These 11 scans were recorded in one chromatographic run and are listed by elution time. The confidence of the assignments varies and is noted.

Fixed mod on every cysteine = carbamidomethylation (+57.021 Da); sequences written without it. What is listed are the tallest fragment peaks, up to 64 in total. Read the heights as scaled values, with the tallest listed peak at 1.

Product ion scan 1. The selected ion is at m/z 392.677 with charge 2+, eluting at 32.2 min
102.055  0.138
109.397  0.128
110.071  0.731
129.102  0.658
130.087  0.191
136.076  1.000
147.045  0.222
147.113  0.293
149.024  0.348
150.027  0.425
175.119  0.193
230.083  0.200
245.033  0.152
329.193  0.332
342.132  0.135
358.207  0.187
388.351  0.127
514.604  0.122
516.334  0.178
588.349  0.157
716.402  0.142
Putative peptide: unassigned

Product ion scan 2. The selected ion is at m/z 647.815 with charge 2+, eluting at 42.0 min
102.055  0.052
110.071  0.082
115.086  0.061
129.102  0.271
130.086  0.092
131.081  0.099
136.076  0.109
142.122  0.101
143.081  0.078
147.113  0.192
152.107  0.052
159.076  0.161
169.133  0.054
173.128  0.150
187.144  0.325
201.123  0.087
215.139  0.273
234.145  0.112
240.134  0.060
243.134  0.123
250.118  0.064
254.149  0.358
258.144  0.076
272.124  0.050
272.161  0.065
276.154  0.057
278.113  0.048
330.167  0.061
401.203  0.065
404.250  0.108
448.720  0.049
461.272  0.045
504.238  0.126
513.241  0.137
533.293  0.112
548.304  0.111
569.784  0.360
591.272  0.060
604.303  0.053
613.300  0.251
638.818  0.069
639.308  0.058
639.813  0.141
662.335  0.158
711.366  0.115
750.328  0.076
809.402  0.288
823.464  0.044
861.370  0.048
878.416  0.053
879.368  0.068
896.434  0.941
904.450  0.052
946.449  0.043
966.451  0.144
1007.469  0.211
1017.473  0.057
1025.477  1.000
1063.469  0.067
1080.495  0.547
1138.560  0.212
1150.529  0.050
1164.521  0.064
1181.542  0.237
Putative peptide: none found

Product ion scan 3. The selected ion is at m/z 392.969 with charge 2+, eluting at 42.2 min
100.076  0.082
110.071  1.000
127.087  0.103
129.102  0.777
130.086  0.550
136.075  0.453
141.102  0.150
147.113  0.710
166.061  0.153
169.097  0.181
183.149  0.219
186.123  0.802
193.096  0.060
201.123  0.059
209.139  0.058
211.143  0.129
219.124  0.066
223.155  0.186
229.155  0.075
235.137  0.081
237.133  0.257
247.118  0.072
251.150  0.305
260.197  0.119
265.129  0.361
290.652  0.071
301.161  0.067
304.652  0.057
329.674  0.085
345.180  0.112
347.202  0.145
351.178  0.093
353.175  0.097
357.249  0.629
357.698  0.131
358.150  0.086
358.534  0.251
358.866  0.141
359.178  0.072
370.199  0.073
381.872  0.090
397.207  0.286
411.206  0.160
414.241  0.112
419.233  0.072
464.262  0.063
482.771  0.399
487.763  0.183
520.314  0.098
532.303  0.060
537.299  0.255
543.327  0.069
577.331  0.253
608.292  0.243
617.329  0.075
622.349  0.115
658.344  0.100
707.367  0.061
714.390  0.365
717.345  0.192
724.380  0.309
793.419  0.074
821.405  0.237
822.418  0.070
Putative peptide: unassigned
Several fragments fit a peptide of similar m/z: NVHLHGYPLK [z=3] - 147.11: y_1 | 260.20: y_2 | 351.18: b_3 | 357.25: y_3 | 464.26: b_4 | 520.31: y_4 | 577.33: y_5 | 658.34: b_6 | 714.39: y_6 | 821.41: b_7

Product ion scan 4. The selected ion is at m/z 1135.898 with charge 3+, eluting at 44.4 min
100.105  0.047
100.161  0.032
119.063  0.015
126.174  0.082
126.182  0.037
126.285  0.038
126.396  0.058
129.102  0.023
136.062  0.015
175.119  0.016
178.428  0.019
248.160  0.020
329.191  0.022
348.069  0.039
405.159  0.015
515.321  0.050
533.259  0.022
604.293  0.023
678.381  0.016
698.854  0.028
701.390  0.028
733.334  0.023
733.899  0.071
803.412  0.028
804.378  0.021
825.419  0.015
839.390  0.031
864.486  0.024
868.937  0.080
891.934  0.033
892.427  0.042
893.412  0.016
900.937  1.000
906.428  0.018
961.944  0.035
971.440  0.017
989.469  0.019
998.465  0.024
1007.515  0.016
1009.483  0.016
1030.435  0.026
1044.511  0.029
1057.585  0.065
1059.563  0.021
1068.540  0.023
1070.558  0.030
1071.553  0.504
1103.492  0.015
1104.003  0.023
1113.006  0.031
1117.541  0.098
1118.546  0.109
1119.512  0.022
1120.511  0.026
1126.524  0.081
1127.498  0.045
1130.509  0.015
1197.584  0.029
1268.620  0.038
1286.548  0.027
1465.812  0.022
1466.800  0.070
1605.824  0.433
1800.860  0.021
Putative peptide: no confident match

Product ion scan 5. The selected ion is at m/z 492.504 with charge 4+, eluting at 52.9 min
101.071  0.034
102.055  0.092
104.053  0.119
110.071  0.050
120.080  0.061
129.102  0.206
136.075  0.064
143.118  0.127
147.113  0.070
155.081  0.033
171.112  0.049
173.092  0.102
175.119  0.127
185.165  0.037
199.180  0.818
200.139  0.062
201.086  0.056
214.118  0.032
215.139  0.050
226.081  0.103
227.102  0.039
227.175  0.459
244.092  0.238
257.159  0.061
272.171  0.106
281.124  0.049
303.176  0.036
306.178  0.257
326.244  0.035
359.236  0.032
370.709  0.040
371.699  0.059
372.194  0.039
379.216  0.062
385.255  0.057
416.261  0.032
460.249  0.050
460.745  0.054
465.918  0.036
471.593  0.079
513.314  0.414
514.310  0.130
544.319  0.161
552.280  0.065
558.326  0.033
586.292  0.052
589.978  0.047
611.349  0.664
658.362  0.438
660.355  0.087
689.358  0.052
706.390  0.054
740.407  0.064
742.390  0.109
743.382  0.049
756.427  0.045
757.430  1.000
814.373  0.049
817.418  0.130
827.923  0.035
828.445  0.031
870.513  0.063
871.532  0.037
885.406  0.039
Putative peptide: none found
Several fragments fit a peptide of similar m/z: LIVNGQAIR [z=2] - 175.12: y_1 | 227.18: b_2 | 326.24: b_3 | 544.32: y_5 | 658.36: y_6 | 757.43: y_7 | 870.51: y_8

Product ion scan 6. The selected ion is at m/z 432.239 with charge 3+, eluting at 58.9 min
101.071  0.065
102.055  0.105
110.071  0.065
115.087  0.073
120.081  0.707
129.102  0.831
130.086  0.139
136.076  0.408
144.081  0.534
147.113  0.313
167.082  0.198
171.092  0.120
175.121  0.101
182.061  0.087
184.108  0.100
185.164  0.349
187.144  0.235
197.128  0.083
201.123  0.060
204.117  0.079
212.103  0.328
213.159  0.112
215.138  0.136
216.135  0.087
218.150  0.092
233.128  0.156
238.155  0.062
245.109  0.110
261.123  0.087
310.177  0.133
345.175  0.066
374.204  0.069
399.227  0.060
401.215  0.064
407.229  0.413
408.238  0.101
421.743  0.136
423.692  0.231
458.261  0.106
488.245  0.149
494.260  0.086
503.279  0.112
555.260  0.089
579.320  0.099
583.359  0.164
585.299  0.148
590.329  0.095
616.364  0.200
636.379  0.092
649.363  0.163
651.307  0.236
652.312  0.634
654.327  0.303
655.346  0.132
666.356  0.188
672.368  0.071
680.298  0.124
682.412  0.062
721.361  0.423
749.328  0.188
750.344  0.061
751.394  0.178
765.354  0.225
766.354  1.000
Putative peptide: unidentified

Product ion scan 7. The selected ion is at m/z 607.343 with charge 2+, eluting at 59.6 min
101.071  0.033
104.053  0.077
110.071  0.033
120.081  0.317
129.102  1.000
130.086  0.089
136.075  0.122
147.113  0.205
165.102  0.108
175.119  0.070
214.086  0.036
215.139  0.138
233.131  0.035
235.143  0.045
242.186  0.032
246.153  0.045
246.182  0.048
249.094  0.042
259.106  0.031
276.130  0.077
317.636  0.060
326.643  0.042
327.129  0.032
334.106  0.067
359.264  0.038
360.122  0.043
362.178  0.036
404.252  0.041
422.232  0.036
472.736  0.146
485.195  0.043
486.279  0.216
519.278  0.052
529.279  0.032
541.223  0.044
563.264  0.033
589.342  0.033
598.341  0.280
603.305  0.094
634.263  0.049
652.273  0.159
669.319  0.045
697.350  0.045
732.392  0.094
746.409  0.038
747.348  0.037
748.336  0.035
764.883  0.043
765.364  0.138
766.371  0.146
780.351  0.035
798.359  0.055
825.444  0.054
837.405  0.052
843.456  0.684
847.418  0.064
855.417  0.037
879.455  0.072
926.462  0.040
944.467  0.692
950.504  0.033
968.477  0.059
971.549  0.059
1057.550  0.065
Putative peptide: unassigned
Several fragments fit a peptide of similar m/z: FQQTM(+15.99)ILPDNVDKEK [z=3] - 147.11: y_1 | 404.25: y_3 | 519.28: y_4 | 652.27: b_5 | 732.39: y_6 | 765.36: b_6 | 847.42: y_7 | 944.47: y_8 | 1057.55: y_9

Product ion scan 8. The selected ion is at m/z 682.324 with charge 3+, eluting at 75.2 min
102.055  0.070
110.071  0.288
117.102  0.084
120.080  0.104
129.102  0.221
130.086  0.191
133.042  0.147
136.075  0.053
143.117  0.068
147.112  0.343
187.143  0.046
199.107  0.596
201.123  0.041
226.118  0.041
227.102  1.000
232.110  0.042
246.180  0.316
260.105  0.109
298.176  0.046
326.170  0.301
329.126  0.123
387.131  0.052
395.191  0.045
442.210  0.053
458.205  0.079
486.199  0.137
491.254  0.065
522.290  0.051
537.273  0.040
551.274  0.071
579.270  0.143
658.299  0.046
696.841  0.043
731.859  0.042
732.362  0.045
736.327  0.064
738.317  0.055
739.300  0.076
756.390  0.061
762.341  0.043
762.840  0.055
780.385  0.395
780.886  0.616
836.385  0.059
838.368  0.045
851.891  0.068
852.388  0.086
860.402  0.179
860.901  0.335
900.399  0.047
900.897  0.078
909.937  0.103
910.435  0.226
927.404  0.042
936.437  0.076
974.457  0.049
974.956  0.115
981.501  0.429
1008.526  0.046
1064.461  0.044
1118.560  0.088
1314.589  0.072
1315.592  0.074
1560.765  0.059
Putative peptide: no peptide assigned

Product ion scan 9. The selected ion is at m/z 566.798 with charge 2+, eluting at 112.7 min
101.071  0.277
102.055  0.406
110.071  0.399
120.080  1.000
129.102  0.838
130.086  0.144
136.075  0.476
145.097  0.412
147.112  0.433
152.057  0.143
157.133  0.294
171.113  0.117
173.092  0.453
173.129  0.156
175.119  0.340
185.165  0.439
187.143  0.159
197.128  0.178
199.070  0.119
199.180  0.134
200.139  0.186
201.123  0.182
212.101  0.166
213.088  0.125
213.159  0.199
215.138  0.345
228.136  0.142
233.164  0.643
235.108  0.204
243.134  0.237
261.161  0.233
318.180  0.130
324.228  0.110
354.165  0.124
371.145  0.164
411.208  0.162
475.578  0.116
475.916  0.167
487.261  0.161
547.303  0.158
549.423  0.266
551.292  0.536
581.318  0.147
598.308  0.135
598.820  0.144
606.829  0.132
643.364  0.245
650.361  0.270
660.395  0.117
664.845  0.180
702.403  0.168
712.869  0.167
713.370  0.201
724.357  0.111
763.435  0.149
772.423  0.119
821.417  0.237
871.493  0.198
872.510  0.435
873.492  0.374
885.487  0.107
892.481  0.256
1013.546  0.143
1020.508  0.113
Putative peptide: no reliable match

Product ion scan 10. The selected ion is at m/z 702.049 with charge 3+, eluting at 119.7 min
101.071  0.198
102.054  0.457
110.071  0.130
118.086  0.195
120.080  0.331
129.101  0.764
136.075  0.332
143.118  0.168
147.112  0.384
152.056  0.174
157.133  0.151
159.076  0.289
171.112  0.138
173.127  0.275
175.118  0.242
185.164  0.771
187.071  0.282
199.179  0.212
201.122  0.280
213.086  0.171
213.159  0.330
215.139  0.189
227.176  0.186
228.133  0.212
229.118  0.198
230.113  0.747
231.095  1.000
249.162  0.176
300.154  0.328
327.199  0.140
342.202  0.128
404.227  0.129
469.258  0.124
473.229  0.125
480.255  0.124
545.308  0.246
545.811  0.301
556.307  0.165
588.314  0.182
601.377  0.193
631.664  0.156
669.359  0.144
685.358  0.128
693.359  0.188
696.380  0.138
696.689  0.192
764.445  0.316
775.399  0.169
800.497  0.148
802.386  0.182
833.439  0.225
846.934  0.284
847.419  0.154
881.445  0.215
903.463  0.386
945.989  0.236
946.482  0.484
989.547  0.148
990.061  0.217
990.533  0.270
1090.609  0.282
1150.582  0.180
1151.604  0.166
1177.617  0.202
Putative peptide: no peptide assigned

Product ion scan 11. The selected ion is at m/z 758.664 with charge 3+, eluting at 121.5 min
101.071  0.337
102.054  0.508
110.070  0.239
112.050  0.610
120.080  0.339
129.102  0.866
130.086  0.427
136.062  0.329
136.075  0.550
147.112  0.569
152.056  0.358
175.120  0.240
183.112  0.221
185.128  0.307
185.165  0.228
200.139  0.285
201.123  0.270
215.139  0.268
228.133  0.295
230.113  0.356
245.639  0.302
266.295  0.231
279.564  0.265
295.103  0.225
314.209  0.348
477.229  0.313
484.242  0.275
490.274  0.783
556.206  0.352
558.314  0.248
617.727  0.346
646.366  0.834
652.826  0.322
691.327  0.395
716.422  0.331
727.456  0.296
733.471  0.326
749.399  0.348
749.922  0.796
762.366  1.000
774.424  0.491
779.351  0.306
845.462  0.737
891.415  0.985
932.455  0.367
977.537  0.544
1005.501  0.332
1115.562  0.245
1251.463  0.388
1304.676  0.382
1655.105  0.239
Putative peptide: not identified

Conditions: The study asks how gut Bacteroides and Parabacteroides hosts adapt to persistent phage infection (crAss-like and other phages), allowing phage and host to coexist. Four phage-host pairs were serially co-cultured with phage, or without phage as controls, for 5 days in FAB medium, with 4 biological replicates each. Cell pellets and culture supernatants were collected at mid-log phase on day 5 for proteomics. Pellets and lyophilized supernatants were lysed in SDS/TEAB, reduced with DTT, alkylated with IAA and trypsin-digested on S-Trap columns. 1D nanoLC-MS/MS ran on a 75 cm C18 column with a 140 min gradient on an Orbitrap Exploris 480, top-15 DDA. The digestion used trypsin. Data were collected with HCD fragmentation on Orbitrap Exploris 480.